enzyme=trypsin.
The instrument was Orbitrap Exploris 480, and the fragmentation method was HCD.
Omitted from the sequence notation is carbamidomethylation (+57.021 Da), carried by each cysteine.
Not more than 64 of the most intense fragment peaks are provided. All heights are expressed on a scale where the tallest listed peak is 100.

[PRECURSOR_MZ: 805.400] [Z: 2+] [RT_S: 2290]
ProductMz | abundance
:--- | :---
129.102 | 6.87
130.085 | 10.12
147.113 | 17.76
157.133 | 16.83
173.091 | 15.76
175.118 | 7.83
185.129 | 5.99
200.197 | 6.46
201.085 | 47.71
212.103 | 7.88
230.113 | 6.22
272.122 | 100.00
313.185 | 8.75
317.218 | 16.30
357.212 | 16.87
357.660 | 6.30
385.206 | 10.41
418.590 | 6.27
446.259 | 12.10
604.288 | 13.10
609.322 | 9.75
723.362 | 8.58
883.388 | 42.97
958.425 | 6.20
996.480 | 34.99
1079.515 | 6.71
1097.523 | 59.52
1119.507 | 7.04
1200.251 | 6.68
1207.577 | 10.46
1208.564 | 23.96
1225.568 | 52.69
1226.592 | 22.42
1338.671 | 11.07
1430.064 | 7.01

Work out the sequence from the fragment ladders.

With a charge of 2+, the precursor at m/z 805.400 amounts to 1608.785 Da as a neutral molecule.

Take water plus a proton (19.018) as the start and read the y series from the C-terminus:
y1 147.113: +128.095 = K
y3 317.218: +170.105 = a gap, perhaps A + V, or G + L/I
y4 446.259: +129.041 = E
y5 609.322: +163.063 = Y
y6 723.362: +114.040 = N
y7 883.388: +160.026 = C(+57.02)
y8 996.480: +113.092 = L/I
y9 1097.523: +101.043 = T
y10 1225.568: +128.045 = Q
y11 1338.671: +113.103 = L/I
Mass difference, last y ion to MH+: 271.12 = a gap, perhaps D + R

Here is the b series, read from the N-terminus and starting from a proton (1.007):
b2 201.085: +200.078 = a gap, perhaps A + E
b3 272.122: +71.037 = A
b4 385.206: +113.084 = L/I

Result: <200.078>ALQTLCNYE<170.105>K, incomplete where a mass is shown. Read L as L or I.

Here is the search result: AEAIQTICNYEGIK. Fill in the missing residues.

200.078 = AE (calculated 200.080)
170.105 = GI (calculated 170.106)
Total: 1608.782 Da calculated, 1608.785 Da from the precursor.

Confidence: 99%
Ion assignments: y1 +K = 147.113 | y3 +GI = 317.218 | y4 +E = 446.259 | y5 +Y = 609.322 | y6 +N = 723.362 | y7 +C = 883.388 | y8 +I = 996.480 | y9 +T = 1097.523 | y10 +Q = 1225.568 | y11 +I = 1338.671 | b2 +AE = 201.085 | b3 +A = 272.122 | b4 +I = 385.206 | y1-H2O = 129.102 | y1-NH3 = 130.085 | y9-H2O = 1079.515 | y10-H2O = 1207.577 | y10-NH3 = 1208.564 | y10-H2O(2+) = 604.288 | a2 = 173.091 | a4 = 357.212 | int AI-CO = 157.133 | int AI = 185.129 | int QT-H2O = 212.103 | int QT = 230.113 | int AIQ = 313.185